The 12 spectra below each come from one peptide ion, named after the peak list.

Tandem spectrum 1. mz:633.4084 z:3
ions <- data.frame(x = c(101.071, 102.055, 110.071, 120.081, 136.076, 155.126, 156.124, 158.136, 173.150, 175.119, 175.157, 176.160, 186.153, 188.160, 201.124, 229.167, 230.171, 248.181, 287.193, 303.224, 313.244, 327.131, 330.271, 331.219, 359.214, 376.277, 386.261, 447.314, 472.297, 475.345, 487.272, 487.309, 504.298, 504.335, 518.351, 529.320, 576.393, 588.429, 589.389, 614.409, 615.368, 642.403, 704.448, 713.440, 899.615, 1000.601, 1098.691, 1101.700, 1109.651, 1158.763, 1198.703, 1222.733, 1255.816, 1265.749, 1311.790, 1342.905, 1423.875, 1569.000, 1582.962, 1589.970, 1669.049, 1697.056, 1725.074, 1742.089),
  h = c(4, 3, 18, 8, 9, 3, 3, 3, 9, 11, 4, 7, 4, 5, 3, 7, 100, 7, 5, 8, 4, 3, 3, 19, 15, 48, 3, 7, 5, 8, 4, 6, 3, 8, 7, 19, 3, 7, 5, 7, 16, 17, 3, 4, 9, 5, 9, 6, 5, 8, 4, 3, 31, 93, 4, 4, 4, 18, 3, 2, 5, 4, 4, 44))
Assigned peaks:
230.17  intact tag
376.28  y1
1255.82  y7
331.22  a1
529.32  b3
642.40  b4
359.21  b1
475.35  y2
1158.76  y6
614.41  a4
472.30  b2
101.07  imm Q
102.06  imm E
576.39  y3
704.45  y4
Likeliest peptide: (+229.16)-ELGLPPK(+229.16)QTVK(+229.16) as its M+1 isotope
Confidence: 99%
Monoisotopic mass: 1896.2017 Da
Observed mass: 1897.203 Da (M+1 peak)

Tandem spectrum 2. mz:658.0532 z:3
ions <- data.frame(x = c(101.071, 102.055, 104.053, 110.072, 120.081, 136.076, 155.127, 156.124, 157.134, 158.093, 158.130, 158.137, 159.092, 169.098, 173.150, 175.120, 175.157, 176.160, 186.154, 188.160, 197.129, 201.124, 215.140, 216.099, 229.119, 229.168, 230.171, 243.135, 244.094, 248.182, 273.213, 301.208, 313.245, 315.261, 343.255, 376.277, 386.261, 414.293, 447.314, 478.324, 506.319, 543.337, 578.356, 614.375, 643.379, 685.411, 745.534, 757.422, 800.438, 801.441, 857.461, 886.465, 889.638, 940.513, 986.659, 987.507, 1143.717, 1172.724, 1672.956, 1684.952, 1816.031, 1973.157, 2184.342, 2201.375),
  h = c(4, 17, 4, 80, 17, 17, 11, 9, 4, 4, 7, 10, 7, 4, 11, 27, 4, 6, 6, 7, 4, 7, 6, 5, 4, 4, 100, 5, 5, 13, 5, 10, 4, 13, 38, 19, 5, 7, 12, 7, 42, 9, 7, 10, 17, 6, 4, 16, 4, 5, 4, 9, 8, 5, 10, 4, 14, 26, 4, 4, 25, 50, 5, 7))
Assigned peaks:
230.17  intact tag
175.12  y1
1172.72  y8
102.06  imm E
614.38  b4
301.21  b1
986.66  y6
543.34  b3
578.36  y8-NH3++
414.29  b2
685.41  b5
273.21  a1
800.44  b6
1684.95  b12
857.46  b7
158.09  y1-NH3
Likeliest peptide: (+229.16)-ALEAAN(+0.98)GELEVK(+229.16)IR
Confidence: 99%
Monoisotopic mass: 1971.1406 Da
Observed mass: 1971.138 Da

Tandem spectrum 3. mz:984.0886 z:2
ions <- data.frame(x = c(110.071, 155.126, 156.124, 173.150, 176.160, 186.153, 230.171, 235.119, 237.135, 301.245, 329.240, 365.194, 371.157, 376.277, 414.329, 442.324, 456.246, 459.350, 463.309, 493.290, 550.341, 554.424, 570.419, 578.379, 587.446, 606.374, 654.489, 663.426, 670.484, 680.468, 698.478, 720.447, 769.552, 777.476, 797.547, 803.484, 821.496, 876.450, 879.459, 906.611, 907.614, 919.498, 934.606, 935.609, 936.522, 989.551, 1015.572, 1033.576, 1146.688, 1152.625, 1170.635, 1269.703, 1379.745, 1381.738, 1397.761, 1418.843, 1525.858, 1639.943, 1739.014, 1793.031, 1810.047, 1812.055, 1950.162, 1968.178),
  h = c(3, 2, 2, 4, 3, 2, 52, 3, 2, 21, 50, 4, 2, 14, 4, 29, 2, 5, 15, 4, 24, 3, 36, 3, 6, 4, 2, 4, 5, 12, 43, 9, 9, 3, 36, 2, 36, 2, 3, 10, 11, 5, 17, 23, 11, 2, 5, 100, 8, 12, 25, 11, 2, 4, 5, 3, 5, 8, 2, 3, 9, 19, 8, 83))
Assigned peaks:
1033.58  y8
230.17  intact tag
698.48  b4
797.55  b5
570.42  b3
821.50  y6
1170.64  y9
550.34  y3
934.61  b6
463.31  y2
376.28  y1
1152.63  y9-H2O
680.47  b4-H2O
907.61  a6 iso1
1269.70  y10
936.52  y7
906.61  a6
720.45  y5
769.55  a5
1146.69  b8
1015.57  y8-H2O
919.50  y7-NH3
670.48  a4
1397.76  y11
663.43  y4
365.19  internal-QVH
110.07  imm H
235.12  internal-HP
1379.75  y11-H2O
371.16  internal-PDTG
237.14  internal-VH
803.48  y6-H2O
Likeliest peptide: VLK(+229.16)QVHPDTGISSK(+229.16)
Confidence: 99%
Monoisotopic mass: 1966.1617 Da
Observed mass: 1966.163 Da

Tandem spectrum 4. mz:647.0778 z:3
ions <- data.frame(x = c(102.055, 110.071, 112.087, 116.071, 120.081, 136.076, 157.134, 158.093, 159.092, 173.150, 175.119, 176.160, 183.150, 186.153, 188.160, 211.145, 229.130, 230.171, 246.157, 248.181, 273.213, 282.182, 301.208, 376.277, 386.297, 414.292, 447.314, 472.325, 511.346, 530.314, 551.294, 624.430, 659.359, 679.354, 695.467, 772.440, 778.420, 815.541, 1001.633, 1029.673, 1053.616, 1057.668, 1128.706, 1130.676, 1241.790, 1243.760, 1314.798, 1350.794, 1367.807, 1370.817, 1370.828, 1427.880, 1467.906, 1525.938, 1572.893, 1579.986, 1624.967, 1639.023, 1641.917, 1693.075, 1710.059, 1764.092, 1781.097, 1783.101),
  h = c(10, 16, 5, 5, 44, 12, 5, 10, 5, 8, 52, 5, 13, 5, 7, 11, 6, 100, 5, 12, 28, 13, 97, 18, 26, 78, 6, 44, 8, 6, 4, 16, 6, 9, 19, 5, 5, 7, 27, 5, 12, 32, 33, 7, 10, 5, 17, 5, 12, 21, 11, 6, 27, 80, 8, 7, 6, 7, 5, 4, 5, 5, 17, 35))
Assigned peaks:
230.17  intact tag
301.21  b1
414.29  b2
175.12  y1
472.33  y4
273.21  a1
1001.63  y7
386.30  a2
695.47  b5
1314.80  y10
624.43  b4
183.15  internal-IP-CO
282.18  internal-PLA
211.15  internal-IP
158.09  y1-NH3
102.06  imm E
511.35  b3
1130.68  y8
1579.99  b11
1427.88  y11
229.13  y2-NH3
530.31  internal-GK(+229.16)D
659.36  internal-EGK(+229.16)D
1243.76  y9
246.16  y2
112.09  imm R-NH3
1764.09  b13
1693.08  b12
Likeliest peptide: (+229.16)-AIPLALEGK(+229.16)DLLAR as its M+1 isotope
Confidence: 99%
Monoisotopic mass: 1937.2079 Da
Observed mass: 1938.212 Da (M+1 peak)

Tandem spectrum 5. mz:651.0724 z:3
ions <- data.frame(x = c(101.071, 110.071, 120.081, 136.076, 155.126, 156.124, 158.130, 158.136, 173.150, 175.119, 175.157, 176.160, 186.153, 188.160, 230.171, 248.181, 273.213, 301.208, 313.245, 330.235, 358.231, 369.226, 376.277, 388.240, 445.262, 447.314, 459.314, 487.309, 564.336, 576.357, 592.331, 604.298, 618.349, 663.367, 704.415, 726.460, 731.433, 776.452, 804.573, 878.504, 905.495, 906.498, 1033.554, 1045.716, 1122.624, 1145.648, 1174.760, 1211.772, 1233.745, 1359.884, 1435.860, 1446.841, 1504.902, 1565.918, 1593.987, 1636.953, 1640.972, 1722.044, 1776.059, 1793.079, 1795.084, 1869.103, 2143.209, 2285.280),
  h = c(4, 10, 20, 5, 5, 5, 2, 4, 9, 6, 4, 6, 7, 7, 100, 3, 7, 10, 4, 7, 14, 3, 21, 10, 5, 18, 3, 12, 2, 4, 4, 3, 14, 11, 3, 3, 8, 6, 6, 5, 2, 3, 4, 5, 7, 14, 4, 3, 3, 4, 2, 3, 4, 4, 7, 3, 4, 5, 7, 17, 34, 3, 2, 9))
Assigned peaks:
230.17  intact tag
376.28  y1
120.08  imm F
447.31  y2
358.23  b1
663.37  b4
330.24  a1
776.45  b5
804.57  y3
1045.72  y5
445.26  b2
1033.55  b7
1174.76  y6
592.33  b3
101.07  imm Q
906.50  b6 iso1
905.50  b6
564.34  a3
Likeliest peptide: (+229.16)-QSFALEQLK(+229.16)AK(+229.16) as its M+1 isotope
Confidence: 99%
Monoisotopic mass: 1949.1918 Da
Observed mass: 1950.195 Da (M+1 peak)

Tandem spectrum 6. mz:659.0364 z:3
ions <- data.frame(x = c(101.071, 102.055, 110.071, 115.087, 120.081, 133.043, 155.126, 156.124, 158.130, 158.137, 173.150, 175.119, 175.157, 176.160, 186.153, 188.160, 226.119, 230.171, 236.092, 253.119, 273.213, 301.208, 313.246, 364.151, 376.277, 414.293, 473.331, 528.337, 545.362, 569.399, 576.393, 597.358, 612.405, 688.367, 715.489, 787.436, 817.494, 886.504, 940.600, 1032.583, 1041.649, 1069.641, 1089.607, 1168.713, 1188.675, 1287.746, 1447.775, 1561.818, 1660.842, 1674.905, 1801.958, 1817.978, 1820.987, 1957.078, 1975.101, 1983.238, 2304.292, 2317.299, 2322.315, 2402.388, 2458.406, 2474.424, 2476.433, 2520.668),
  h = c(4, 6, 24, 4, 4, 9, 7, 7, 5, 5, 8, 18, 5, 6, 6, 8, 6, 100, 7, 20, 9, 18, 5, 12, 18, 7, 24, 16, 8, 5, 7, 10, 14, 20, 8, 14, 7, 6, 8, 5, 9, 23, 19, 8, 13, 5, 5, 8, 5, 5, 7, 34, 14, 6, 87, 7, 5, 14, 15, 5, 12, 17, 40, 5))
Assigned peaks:
230.17  intact tag
1975.10  prec
688.37  b4
1089.61  y8
301.21  b1
175.12  y1
528.34  b3
612.41  y3-NH3
787.44  b5
1188.68  y9
273.21  a1
133.04  imm C(cam)
1561.82  y12
414.29  b2
817.49  y5
886.50  b6
1287.75  y10
1674.91  y13
1032.58  y7
1447.78  y11
101.07  imm Q
Likeliest peptide: (+229.16)-ALNC(+57.02)VVGSQGMPK(+229.16)R
Confidence: 99%
Monoisotopic mass: 1974.0909 Da
Observed mass: 1974.087 Da
Peptide ends: one end was not made by the enzyme

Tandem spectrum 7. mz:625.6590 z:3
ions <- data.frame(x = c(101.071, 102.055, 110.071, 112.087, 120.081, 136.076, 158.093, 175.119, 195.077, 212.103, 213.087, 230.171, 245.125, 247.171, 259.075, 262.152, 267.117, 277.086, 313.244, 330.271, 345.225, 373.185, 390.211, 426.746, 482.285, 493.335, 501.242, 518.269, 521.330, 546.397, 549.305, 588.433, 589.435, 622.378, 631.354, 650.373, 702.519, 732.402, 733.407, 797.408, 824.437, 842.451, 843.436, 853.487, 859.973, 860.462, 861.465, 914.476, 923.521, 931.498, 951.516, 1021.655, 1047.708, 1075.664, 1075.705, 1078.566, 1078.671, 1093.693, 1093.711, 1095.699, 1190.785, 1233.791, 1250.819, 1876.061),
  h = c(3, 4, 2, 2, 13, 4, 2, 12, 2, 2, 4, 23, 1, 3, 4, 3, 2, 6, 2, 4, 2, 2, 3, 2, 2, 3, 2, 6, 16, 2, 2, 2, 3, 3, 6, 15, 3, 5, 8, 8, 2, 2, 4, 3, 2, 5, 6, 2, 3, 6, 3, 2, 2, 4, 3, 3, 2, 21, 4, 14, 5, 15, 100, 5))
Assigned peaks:
230.17  intact tag
521.33  b2
650.37  b3
120.08  imm F
175.12  y1
797.41  b4
733.41  b4-CH4SO
631.35  y5
518.27  y4
931.50  y8
860.46  y7
732.40  y6
330.27  a1
102.06  imm E
136.08  imm Y
843.44  y7-NH3
493.34  a2
390.21  y3
101.07  imm Q
262.15  y2
1078.57  y9
951.52  b6-CH4SO
622.38  a3
842.45  y7-H2O
158.09  y1-NH3
914.48  y8-NH3
501.24  y4-NH3
112.09  imm R-NH3
373.19  y3-NH3
245.13  y2-NH3
Likeliest peptide: K(+229.16)YEM(+15.99)FAQTLQQSR
Confidence: 85%
Close rivals: (+229.16)-KYEM(+15.99)FAQTLQQSR, probability 10%
The fragments leave the site open.
Monoisotopic mass: 1873.9559 Da
Observed mass: 1873.955 Da

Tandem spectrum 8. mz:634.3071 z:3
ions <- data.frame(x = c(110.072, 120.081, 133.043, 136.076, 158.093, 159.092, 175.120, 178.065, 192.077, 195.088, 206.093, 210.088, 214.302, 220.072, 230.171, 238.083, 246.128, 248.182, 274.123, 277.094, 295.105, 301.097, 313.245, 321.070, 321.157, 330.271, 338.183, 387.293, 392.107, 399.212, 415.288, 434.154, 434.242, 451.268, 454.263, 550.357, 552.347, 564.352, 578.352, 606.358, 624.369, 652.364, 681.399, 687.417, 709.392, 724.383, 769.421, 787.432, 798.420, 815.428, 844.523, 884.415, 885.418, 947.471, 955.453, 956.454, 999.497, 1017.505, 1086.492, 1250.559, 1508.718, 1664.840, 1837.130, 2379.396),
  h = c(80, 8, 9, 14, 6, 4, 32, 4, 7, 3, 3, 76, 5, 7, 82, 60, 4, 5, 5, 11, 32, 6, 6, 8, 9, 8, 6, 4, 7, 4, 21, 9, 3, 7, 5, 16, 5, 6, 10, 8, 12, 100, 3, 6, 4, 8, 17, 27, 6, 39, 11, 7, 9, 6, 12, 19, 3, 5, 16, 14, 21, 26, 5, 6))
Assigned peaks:
652.36  b3
230.17  intact tag
110.07  imm H
815.43  b4
175.12  y1
787.43  a4
1086.49  y8
136.08  imm Y
955.45  y7
624.37  a3
133.04  imm C(cam)
434.15  internal-C(+57.02)C(+57.02)L
321.16  y2-NH3
724.38  y5
392.11  internal-AC(+57.02)C(+57.02)
451.27  y3
884.42  y6
338.18  y2
158.09  y1-NH3
564.35  y4
1017.51  b6
399.21  b4-H2O++
434.24  y3-NH3
999.50  b6-H2O
Likeliest peptide: (+229.16)-HGK(+100.02)YMAC(+57.02)C(+57.02)LLYR
Confidence: 90%
Monoisotopic mass: 1899.8997 Da
Observed mass: 1899.899 Da

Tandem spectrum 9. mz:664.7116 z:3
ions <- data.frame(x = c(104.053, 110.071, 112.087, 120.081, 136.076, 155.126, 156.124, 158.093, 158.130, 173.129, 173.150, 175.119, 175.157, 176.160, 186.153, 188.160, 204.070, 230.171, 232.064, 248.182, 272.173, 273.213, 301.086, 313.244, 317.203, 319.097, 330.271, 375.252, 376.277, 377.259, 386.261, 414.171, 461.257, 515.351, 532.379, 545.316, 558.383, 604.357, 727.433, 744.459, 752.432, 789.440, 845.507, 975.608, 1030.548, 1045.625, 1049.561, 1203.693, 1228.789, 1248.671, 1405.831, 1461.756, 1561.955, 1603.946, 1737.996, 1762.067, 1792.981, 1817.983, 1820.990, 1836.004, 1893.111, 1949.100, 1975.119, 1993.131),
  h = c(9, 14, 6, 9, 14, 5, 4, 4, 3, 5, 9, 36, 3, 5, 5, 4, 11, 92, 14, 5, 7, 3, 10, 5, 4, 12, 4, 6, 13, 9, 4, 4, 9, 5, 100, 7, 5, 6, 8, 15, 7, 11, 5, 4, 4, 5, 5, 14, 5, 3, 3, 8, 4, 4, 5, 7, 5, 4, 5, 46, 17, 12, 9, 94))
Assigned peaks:
532.38  y2
230.17  intact tag
175.12  y1
744.46  y4
1203.69  y9
789.44  b4
104.05  imm M
727.43  y4-NH3
112.09  imm R-NH3
1045.63  y7
845.51  y5
515.35  y2-NH3
158.09  y1-NH3
1030.55  b7-H2O
1248.67  b9
Likeliest peptide: (+229.16)-MSLK(+100.02)GTTVTPDK(+229.16)R
Confidence: 85%
Close rivals: anything else, probability 15%
Monoisotopic mass: 1991.1127 Da
Observed mass: 1991.113 Da

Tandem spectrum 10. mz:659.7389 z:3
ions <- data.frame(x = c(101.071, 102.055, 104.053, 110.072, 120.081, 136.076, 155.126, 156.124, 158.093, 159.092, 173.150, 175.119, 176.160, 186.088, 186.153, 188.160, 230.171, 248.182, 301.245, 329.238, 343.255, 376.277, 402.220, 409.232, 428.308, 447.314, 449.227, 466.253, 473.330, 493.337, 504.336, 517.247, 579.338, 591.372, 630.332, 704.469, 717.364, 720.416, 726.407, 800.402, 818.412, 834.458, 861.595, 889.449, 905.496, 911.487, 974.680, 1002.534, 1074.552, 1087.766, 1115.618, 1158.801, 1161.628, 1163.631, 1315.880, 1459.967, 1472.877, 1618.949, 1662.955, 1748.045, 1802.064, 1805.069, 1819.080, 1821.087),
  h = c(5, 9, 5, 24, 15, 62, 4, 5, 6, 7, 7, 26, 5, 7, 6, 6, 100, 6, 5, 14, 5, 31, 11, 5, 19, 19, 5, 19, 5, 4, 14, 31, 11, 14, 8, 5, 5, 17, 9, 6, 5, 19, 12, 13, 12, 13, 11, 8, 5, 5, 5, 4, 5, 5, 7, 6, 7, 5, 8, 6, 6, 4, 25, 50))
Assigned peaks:
230.17  intact tag
376.28  y1
517.25  b3
504.34  y2
889.45  b7
861.60  y3
402.22  b2
974.68  y4
1002.53  b8
630.33  b4
1472.88  b10
1459.97  y9
800.40  b6-H2O
818.41  b6
1087.77  y5
101.07  imm Q
717.36  b5
1115.62  b9
1158.80  y6
Likeliest peptide: (+229.16)-GDDLSTAILK(+229.16)QK(+229.16) as its M+1 isotope
Confidence: 99%
Monoisotopic mass: 1975.1922 Da
Observed mass: 1976.195 Da (M+1 peak)

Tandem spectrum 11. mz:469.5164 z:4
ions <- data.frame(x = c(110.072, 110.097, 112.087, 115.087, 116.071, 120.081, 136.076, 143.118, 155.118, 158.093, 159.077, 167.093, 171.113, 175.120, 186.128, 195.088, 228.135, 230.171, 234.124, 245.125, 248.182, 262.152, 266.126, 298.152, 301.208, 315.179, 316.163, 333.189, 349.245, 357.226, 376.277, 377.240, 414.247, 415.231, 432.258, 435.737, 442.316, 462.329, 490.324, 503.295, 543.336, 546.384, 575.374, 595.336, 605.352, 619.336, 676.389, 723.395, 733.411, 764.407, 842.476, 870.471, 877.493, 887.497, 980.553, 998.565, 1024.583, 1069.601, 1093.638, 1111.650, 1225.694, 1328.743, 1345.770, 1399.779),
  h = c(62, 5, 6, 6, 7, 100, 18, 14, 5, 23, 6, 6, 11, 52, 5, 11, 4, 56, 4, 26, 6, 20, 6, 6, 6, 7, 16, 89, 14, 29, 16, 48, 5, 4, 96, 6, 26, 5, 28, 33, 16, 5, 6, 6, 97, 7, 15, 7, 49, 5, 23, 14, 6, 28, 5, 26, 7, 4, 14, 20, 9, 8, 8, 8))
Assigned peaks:
120.08  imm F
432.26  y4
333.19  y3
110.07  imm H
230.17  intact tag
175.12  y1
503.30  y5
245.13  y2-NH3
998.57  b7
158.09  y1-NH3
1111.65  b8
262.15  y2
316.16  y3-NH3
143.12  internal-AV-CO
1093.64  b8-H2O
171.11  internal-AV
195.09  internal-GH
1225.69  b9
315.18  y3-H2O
266.13  internal-AGH
877.49  y8
159.08  internal-AS
167.09  internal-GH-CO
112.09  imm R-NH3
980.55  b7-H2O
764.41  y7
414.25  y4-H2O
415.23  y4-NH3
228.14  internal-LN
Likeliest peptide: FLDAGHK(+229.16)LNFAVASR
Confidence: 99%
Monoisotopic mass: 1874.0366 Da
Observed mass: 1874.036 Da

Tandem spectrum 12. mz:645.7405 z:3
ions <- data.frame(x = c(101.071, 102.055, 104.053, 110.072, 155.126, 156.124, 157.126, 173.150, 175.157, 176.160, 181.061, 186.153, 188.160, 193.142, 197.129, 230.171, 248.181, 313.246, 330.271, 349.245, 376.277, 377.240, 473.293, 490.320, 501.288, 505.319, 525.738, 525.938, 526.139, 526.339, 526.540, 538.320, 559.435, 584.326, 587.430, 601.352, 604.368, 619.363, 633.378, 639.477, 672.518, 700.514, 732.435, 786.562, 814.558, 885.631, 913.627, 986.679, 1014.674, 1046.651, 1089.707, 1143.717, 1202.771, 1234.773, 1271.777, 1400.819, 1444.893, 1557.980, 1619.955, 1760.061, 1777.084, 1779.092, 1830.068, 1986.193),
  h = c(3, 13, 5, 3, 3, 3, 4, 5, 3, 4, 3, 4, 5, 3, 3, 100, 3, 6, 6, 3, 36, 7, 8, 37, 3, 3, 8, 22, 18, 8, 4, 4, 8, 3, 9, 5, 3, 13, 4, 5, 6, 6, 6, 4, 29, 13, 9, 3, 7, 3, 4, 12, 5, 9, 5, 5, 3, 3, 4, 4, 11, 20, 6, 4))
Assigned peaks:
230.17  intact tag
490.32  b2
376.28  y1
102.06  imm E
377.24  b1
1202.77  b6
1089.71  y5
633.38  y3
604.37  b3
349.25  a1
1444.89  y8
101.07  imm Q
505.32  y2
1557.98  y9
Likeliest peptide: (+229.16)-FLNQIK(+229.16)VQEK(+229.16) as its M+1 isotope
Confidence: 99%
Monoisotopic mass: 1933.1969 Da
Observed mass: 1934.200 Da (M+1 peak)

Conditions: The sample derives from Homo sapiens. Proteins were digested with trypsin. The data come from Q Exactive HF-X. The software merged each recognised isotope cluster into one peak at charge 1.